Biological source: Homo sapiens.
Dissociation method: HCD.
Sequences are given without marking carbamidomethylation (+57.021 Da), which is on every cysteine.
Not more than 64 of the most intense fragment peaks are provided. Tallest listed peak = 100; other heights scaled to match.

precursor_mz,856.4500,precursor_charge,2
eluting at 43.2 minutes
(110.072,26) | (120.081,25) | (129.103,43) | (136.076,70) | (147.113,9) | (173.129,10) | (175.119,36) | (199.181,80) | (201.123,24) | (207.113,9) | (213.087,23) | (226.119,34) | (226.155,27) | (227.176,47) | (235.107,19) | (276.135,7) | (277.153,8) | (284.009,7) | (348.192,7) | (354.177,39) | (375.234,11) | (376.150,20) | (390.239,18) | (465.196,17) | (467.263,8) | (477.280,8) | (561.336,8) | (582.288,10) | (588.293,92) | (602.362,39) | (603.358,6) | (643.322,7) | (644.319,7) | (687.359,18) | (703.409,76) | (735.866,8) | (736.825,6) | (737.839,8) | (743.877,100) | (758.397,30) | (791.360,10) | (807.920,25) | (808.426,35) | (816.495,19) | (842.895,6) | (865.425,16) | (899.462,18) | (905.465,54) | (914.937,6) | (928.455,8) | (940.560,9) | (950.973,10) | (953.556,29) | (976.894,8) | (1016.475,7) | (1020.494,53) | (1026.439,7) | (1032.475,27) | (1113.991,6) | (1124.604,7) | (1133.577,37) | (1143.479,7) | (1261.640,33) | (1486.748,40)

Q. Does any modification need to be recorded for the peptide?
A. Modifications to report: none.

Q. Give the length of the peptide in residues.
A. Residues: 15.

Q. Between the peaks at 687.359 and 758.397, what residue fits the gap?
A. A residue mass of 71.037, that of alanine (A), matches the observed gap of 71.038.

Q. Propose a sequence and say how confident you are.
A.
  PKPQQIDFAVPANMR (99%)

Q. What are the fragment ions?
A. 120.081 imm. F, 175.119 y1, 226.155 b2, 354.177 internal-PQQ, 467.263 internal-PQQI, 582.288 internal-PQQID, 588.293 y5, 687.359 y6, 743.877 y13++, 758.397 y7, 807.920 y14++, 808.426 y14++ iso1, 905.465 y8, 1020.494 y9, 1124.604 b10, 1133.577 y10, 1261.640 y11, 1486.748 y13